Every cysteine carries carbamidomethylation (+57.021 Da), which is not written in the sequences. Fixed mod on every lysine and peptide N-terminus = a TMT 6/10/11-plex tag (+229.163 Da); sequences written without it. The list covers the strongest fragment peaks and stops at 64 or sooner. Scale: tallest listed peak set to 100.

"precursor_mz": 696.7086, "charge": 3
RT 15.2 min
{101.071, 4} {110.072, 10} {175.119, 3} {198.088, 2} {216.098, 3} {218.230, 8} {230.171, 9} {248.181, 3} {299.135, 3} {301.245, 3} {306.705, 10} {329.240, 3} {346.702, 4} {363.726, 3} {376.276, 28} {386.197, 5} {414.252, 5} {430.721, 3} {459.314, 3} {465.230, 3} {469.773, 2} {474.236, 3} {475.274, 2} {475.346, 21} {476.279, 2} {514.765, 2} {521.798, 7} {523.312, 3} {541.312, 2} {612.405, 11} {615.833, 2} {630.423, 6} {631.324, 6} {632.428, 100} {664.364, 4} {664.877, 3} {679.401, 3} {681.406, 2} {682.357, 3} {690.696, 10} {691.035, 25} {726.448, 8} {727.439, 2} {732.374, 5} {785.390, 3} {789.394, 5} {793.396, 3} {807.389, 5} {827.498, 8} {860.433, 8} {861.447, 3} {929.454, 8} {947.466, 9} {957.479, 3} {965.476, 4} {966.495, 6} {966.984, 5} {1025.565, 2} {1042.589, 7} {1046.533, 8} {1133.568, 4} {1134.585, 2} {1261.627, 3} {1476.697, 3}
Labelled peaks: 376.276 y1 | 475.346 y2 | 612.405 y3 | 306.705 y3++ | 726.448 y4 | 363.726 y4++ | 827.498 y5 | 414.252 y5++ | 1042.589 y7 | 521.798 y7++ | 631.324 b4 | 732.374 b5 | 789.394 b6 | 860.433 b7 | 947.466 b8 | 1046.533 b9 | 1133.568 b10 | 1261.627 b11 | 807.389 b14++ | 469.773 y6-NH3++ | 1025.565 y7-NH3 | 929.454 b8-H2O | 691.035 prec-NH3+++ | 198.088 internal NT-H2O | 216.098 internal NT | 101.071 Imm-Q | 110.072 Imm-H | 230.171 whole tag
Rank 1: GNTETGASVSQTNHVK
Probability: 99%
Elemental formula: C81[13C]8H148N24[15N]2O31 | Monoisotopic mass: 2087.1013 Da | Mass error: +1.3 ppm | Share of listed intensity explained: 51% | Bond coverage: 12 of 15 | Protein match: Cyclin-dependent kinase 13 (Cdk13, A0A8I6AEX0) | Position in protein: 499-514 | Residues whose order the peaks leave open: G1-E4

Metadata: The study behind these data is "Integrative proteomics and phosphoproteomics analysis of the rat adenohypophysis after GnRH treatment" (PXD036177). Organism(s): Rattus norvegicus. Digestion of the proteins employed trypsin. These are HCD spectra acquired on Q Exactive HF.